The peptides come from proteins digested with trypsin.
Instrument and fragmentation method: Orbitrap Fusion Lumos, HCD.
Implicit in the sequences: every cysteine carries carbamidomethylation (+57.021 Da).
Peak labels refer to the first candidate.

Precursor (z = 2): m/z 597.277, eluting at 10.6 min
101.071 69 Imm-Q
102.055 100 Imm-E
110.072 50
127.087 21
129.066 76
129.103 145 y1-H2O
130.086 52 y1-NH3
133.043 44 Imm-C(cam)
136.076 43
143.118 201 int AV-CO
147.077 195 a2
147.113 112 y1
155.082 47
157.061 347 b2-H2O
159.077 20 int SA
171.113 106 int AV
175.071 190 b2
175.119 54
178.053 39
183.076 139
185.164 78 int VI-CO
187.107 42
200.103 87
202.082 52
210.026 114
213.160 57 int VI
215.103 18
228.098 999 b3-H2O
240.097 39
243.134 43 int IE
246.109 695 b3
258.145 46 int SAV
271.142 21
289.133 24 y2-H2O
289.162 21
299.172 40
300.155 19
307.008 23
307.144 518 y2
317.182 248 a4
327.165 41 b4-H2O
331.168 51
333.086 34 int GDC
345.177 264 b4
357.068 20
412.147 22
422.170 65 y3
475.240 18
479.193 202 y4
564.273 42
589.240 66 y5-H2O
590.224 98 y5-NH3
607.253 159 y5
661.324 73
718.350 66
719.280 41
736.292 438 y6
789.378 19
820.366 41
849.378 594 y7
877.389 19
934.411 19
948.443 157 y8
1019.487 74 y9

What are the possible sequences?
SSAVIEQGDCK (confidence 99%)